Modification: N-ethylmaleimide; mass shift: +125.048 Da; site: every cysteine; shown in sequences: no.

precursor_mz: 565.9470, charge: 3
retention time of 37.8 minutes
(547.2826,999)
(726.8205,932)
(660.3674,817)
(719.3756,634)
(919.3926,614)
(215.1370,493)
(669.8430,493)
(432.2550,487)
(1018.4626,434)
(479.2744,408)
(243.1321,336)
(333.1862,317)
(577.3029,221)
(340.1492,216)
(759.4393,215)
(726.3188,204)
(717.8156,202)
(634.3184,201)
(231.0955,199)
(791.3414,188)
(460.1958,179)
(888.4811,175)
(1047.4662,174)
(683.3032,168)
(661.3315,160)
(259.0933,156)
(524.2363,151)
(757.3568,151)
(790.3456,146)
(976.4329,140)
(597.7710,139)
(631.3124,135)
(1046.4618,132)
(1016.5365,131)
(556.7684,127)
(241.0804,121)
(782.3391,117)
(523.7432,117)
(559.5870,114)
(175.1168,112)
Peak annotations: [(175.1168, "y1"), (333.1862, "y3"), (432.2550, "y4"), (547.2826, "y5"), (660.3674, "y6"), (759.4393, "y7"), (888.4811, "y8"), (1016.5365, "y9"), (577.3029, "y10^2"), (634.3184, "y11^2"), (669.8430, "y12^2"), (719.3756, "y13^2"), (259.0933, "b2"), (661.3315, "y12-17^2"), (241.0804, "b2-18"), (340.1492, "b3-18"), (790.3456, "b7-18"), (791.3414, "b7-17"), (919.3926, "b8-18"), (460.1958, "b8-18^2"), (1018.4626, "b9-18"), (231.0955, "a2")]
Match: EEVANHQEVLDVSAR
Posterior probability: 99%
Mods: none; Theoretical neutral mass: 1694.8224 Da; Explained intensity: 63%; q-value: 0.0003; Residues whose order the peaks leave open: S13-A14

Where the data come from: Species listed for the study: Yarrowia lipolytica and Rhodotorula toruloides. Experimental condition: strain: IFO0880; material: cells; method: label-free data-dependent acquisition, Orbitrap Fusion Lumos. The peptides result from digestion with trypsin. The method of fragmentation was HCD.